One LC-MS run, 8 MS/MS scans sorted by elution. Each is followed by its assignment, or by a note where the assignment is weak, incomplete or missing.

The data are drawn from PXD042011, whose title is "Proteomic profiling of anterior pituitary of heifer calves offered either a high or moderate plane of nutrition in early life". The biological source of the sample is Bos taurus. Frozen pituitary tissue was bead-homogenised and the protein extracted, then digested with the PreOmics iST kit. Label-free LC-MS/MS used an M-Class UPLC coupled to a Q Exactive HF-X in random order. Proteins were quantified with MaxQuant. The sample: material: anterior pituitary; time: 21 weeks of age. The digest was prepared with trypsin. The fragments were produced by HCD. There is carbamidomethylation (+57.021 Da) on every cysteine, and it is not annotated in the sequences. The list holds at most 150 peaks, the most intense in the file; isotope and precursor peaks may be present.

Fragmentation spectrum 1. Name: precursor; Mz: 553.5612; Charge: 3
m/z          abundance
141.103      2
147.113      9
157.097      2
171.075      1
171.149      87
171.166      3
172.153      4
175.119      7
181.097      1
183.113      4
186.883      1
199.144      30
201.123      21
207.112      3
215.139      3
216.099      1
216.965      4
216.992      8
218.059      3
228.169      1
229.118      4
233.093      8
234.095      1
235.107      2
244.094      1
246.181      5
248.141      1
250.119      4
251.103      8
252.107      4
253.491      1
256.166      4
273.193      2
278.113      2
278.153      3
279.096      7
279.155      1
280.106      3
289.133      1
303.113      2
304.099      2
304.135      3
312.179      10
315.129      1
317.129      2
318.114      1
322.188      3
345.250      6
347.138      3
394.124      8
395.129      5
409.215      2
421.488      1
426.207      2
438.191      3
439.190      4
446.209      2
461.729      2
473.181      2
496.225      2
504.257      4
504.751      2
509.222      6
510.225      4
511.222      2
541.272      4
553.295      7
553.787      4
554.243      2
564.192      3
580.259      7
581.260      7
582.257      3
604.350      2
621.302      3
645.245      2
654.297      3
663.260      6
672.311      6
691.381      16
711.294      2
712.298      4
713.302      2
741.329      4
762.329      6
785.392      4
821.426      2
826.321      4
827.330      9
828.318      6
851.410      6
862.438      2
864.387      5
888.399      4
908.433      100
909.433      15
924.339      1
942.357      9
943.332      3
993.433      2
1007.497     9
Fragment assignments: none
Interpretation: no confident match
Observed mass: 1657.662 Da

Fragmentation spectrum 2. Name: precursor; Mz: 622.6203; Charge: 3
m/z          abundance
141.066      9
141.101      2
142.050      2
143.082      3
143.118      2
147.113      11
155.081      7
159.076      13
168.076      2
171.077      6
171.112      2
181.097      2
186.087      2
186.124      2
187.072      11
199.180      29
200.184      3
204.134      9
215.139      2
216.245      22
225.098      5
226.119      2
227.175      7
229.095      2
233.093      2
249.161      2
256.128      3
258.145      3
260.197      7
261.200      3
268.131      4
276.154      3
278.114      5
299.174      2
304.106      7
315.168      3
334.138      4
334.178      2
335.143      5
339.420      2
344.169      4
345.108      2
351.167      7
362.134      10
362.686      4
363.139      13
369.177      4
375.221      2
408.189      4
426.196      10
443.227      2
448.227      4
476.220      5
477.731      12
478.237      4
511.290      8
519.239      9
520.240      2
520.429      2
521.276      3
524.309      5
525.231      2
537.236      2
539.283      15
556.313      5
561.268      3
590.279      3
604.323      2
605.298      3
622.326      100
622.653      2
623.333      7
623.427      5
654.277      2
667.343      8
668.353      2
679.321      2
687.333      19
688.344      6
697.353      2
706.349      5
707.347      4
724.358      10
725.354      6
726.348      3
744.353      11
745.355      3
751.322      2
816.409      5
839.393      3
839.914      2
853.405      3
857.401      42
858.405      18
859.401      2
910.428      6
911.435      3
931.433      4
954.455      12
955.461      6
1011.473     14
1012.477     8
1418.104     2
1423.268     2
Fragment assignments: none
Interpretation: no reliable match
Observed mass: 1864.839 Da

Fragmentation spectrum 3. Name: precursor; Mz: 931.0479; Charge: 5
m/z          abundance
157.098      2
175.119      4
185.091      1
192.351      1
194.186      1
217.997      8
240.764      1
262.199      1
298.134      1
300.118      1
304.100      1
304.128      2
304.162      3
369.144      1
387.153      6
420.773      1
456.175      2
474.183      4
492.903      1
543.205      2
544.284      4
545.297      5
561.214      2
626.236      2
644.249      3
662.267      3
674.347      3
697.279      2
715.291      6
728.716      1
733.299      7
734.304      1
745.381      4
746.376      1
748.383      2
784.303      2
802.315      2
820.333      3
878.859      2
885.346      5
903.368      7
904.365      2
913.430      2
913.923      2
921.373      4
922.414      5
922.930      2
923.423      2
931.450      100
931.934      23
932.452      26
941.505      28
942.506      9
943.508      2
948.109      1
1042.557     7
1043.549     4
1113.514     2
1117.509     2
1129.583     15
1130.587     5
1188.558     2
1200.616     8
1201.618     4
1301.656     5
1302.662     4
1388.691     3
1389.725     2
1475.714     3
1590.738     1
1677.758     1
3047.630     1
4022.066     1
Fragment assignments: none
Interpretation: no confident match
Observed mass: 4650.203 Da
Part of the spectrum fits: SPSDSSTASTPVAEQIER (2+, m/z 931.44): 175.119 y1, 185.091 b2, 304.162 y2, 387.153 b4, 474.183 b5, 561.214 b6, 662.267 b7, 674.347 y5, 733.299 b8, 745.381 y6, 820.333 b9, 941.505 y8, 1042.557 y9, 1129.583 y10, 1200.616 y11

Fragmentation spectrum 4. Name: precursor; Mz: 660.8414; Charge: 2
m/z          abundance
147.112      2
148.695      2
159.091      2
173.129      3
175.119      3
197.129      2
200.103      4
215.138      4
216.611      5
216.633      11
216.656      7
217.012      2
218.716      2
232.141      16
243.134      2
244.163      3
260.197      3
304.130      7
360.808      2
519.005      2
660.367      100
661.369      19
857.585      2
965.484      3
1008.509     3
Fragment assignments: none
Interpretation: no peptide assigned
Observed mass: 1319.668 Da

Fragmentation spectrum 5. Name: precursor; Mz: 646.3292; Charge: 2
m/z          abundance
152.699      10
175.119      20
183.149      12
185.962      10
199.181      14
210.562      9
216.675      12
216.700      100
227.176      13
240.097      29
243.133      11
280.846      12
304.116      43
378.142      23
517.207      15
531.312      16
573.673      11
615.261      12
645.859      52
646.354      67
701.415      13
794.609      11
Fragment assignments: none
Interpretation: unknown
Observed mass: 1290.644 Da

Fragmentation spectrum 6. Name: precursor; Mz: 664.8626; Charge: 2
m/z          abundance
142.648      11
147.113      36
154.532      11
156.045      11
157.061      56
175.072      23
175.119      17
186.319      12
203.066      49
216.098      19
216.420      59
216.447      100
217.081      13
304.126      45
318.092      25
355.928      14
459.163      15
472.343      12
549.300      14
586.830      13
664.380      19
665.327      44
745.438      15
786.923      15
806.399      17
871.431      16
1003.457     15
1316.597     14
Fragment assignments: none
Interpretation: no reliable match
Observed mass: 1327.711 Da

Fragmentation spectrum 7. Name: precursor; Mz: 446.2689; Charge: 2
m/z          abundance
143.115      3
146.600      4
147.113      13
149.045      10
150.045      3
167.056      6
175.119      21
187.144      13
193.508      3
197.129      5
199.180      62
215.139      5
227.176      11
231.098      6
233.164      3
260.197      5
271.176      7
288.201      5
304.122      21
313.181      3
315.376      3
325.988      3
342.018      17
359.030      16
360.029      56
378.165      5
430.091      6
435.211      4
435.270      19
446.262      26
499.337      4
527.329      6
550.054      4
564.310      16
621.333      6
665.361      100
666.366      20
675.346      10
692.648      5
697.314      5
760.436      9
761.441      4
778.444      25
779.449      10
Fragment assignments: 175.119 y1 +R, 288.201 y2 +L, 435.270 y3 +F, 564.310 y4 +E, 665.361 y5 +T, 778.444 y6 +L, 227.176 b2 +IL, 271.176 y2-17, 760.436 y6-18, 199.180 a2, 187.144 internal-LT-28, 197.129 internal-LT-18, 215.139 internal-LT, 231.098 internal-TE, 378.165 internal-TEF, 666.366 y5 M+1, 761.441 y6-18 M+1, 779.449 y6 M+1
Interpretation: ILTEFLR (probable)
PTMs: none; Molecular formula: C42H70N10O11; Observed mass: 890.523 Da

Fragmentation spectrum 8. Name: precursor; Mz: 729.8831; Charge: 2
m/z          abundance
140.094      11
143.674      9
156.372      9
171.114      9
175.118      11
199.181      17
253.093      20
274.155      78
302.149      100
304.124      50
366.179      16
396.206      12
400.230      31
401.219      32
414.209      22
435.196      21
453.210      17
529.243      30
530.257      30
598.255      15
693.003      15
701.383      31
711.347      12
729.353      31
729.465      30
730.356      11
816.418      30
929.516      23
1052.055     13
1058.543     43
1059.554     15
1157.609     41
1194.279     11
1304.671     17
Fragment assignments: none
Interpretation: unknown
Observed mass: 1457.752 Da